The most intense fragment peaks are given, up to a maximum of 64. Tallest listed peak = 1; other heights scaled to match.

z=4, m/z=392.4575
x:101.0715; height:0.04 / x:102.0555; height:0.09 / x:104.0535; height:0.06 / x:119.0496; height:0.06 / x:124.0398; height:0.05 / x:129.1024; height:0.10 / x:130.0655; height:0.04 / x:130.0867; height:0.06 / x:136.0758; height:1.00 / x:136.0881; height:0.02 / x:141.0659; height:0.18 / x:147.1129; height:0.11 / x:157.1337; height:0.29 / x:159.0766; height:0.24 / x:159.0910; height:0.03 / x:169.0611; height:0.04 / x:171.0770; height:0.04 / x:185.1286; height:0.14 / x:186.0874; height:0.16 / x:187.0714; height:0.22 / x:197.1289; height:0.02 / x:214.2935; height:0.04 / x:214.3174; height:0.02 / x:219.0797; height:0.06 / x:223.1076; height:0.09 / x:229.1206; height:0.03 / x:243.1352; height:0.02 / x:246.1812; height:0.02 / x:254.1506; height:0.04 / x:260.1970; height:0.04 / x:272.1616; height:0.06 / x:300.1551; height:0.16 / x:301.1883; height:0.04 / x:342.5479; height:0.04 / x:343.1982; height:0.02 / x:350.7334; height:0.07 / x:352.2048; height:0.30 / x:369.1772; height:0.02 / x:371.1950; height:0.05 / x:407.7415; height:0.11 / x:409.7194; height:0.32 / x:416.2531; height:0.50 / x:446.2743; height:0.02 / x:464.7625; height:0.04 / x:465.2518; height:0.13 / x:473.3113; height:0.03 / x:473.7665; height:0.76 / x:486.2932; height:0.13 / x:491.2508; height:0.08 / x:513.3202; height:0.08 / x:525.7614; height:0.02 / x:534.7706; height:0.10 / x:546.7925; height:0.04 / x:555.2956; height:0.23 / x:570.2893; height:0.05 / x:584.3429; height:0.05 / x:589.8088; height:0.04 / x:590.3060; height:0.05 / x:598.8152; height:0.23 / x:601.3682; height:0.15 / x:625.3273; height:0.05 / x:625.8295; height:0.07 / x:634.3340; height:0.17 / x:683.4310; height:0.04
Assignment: GELASYDMQLRRK - 99%
PTMs: none; Molecular formula: C66H111N21O21S; Matched intensity: 68%; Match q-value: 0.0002; Species: Mus musculus
Peak assignments:
- Y immonium, 136.0758
- y7(2+), 473.7665
- y6(2+), 416.2531
- int LA-28, 157.1337
- a2, 159.0766
- y9(2+), 598.8152
- y8(2+), 555.2956
- b2, 187.0714
- y10(2+), 634.3340
- b3, 300.1551
- int LA, 185.1286
- y7-17(2+), 465.2518
- y1, 147.1129
- y6-17(2+), 407.7415
- y1-18, 129.1024
- E immonium, 102.0555
- y10-18(2+) iso1, 625.8295
- y5(2+), 350.7334
- M immonium, 104.0535
- y1-17, 130.0867
- a3, 272.1616
- b4, 371.1950
- y9-17(2+), 590.3060
- y10-18(2+), 625.3273
- y7-18(2+), 464.7625
- Q immonium, 101.0715
- b2-18, 169.0611
- y9-18(2+), 589.8088
- y5-17, 683.4310
- a4, 343.1982
- int EL, 243.1352

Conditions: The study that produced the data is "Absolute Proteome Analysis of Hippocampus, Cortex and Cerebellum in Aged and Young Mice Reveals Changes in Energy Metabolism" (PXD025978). Origin (species): Mus musculus. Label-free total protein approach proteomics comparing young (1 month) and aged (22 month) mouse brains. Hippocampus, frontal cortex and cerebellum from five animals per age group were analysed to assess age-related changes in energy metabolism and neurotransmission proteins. Sample conditions: strain: C57BL/10J; extract: SDS lysate, MED FASP LysC and trypsin digest. The enzyme used for digestion was trypsin. Instrument: Q Exactive HF; fragmentation: HCD.